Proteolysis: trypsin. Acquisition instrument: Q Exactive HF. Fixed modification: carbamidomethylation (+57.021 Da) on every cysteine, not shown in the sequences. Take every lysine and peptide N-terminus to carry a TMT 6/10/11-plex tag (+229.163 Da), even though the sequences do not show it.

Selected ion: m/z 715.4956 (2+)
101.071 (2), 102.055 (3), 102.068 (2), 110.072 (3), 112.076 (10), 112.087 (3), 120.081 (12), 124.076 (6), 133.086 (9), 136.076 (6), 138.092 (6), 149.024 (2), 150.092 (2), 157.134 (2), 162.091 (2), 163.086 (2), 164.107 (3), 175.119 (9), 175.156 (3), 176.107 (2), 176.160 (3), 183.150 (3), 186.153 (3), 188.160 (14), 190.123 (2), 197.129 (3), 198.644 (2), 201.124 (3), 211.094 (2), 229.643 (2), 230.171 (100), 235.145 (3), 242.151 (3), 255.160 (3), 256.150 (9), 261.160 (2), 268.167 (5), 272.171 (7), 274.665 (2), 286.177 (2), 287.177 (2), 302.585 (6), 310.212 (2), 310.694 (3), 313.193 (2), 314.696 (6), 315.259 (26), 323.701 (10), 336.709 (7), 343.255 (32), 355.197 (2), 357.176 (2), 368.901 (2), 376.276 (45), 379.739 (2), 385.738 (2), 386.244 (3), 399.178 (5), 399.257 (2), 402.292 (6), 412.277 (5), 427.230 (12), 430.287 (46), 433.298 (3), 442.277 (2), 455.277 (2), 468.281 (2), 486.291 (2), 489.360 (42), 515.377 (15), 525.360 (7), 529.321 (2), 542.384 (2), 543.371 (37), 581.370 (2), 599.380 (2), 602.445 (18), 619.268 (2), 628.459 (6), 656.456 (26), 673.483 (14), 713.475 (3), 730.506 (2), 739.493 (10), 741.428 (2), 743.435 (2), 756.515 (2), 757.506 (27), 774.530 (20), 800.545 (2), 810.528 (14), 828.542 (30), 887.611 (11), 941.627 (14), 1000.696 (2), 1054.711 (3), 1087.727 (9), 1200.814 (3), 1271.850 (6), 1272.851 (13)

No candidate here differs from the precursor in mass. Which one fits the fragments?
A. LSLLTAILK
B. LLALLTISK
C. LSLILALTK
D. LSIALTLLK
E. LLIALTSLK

A - LSLLTAILK.

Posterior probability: 0.99
Ion assignments: {"201.124": "internal-SL", "230.171": "cleaved tag", "268.167": "internal-LTA-H2O", "286.177": "internal-LTA", "315.259": "a1", "343.255": "b1", "376.276": "y1", "402.292": "a2", "412.277": "b2-H2O", "430.287": "b2", "489.360": "y2", "515.377": "a3", "525.360": "b3-H2O", "543.371": "b3", "602.445": "y3", "628.459": "a4", "656.456": "b4", "673.483": "y4", "739.493": "b5-H2O", "756.515": "y5-H2O", "757.506": "b5", "774.530": "y5", "800.545": "a6", "810.528": "b6-H2O", "828.542": "b6", "887.611": "y6", "941.627": "b7", "1000.696": "y7", "1054.711": "b8", "1087.727": "y8"}